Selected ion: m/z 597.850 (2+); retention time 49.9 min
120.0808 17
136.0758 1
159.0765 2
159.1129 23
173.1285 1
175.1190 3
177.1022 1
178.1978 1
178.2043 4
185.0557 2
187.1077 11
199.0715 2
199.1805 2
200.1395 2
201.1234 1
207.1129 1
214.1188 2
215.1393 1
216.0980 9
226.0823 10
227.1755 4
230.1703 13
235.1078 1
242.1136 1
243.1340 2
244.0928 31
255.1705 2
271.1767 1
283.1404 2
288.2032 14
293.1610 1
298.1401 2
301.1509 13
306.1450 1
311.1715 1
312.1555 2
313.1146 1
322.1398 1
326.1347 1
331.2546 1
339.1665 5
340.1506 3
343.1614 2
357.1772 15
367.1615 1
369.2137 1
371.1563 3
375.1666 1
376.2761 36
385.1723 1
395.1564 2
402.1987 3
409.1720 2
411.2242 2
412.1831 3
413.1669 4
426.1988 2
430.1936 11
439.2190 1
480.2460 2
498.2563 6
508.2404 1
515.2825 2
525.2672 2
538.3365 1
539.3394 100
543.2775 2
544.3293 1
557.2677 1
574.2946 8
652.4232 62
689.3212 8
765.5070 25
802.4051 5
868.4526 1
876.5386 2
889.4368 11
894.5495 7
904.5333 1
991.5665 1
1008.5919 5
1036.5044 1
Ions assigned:
376.2761 → y1+
539.3394 → y2+
652.4232 → y3+
765.5070 → y4+
894.5495 → y5+
1008.5919 → y6+
187.1077 → b2+
301.1509 → b3+
430.1936 → b4+
543.2775 → b5+
876.5386 → y5-H2O+
991.5665 → y6-NH3+
283.1404 → b3-H2O+
412.1831 → b4-H2O+
413.1669 → b4-NH3+
525.2672 → b5-H2O+
802.4051 → b7-NH3+
159.1129 → a2+
402.1987 → a4+
515.2825 → a5+
199.1805 → int(LI-CO)
214.1188 → int(VN)
215.1393 → int(EL-CO)
216.0980 → int(NE-CO)
226.0823 → int(NE-H2O)
227.1755 → int(LI)
243.1340 → int(EL)
244.0928 → int(NE)
339.1665 → int(NEL-H2O)
343.1614 → int(VNE)
357.1772 → int(NEL)
136.0758 → Y immonium
230.1703 → whole tag
Rank 1: SVNELIYK(tmt) (near certain)
Calculated monoisotopic mass: 1193.6859 Da
Explained intensity: 76%
Cleavages seen: 6 of 7

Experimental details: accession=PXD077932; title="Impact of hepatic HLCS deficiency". The sample was sourced from Mus musculus. The sample: run type: fraction series; material: liver; genotype: Hlcs floxed; time: 24 h fasted; tmt mix: eGFP-injected control and iCre-injected Hlcs liver knockout; fraction: 15. Digest: trypsin. The peptide ions were fragmented by HCD; the mass spectrometer was Orbitrap Fusion Lumos.